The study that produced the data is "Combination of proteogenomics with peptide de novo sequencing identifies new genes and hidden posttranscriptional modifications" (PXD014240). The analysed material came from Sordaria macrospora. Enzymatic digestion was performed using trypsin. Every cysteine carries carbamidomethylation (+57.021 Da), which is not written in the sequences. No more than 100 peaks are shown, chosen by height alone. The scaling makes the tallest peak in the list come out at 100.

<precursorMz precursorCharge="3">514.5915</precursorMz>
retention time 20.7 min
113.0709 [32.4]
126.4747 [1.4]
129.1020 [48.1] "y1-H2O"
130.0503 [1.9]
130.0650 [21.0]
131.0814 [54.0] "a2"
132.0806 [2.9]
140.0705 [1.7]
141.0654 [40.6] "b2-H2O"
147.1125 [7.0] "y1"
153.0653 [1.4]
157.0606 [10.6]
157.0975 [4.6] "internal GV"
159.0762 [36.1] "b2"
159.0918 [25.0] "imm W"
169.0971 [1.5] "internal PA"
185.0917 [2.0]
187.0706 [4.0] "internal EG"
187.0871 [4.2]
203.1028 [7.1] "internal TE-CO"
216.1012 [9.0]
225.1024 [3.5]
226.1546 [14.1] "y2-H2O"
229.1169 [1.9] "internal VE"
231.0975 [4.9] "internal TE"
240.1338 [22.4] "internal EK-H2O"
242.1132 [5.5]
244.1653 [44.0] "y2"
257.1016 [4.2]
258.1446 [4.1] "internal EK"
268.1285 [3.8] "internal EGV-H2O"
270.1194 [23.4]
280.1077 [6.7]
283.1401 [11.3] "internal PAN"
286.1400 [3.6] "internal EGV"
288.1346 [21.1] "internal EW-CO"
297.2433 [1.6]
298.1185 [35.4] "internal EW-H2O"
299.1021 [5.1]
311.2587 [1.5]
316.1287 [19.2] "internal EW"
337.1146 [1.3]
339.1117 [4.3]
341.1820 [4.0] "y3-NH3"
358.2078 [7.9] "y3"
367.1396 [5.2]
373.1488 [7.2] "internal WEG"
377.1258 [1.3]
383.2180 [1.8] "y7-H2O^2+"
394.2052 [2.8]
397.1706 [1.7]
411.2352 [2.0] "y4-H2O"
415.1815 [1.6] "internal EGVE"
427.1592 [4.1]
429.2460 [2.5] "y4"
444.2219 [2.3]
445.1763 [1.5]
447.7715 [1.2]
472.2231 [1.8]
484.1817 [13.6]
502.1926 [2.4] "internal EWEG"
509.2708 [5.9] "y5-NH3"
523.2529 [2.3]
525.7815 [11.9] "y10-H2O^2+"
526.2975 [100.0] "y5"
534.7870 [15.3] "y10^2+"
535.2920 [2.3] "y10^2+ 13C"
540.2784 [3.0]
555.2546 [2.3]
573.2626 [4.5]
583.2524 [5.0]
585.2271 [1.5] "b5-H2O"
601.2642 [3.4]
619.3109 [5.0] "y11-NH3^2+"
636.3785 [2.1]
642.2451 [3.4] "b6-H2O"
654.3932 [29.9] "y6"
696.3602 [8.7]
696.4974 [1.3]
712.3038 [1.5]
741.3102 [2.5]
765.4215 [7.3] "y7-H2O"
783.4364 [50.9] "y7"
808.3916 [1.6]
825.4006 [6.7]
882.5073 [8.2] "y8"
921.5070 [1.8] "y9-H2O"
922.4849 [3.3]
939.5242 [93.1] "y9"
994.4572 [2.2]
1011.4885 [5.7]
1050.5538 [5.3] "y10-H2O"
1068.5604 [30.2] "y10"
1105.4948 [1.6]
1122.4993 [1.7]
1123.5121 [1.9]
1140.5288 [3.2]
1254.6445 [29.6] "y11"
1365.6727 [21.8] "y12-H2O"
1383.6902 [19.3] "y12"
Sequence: GTEWEGVEKPANPK
Estimated probability: 99%
Competing matches: n/a
Modified residues: none; Calculated mass: 1540.7522 Da; Mass error: +0.3 ppm; Bonds covered: 12 of 13; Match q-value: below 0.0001; Source protein: Tryptophan synthase beta chain-like PALP domain-containing protein (SMACR_03112, A0A8S8ZWL8); Organism: Sordaria macrospora; Precursor neutral mass: 1540.753 Da; Order not fixed by the main ion series: G1-T2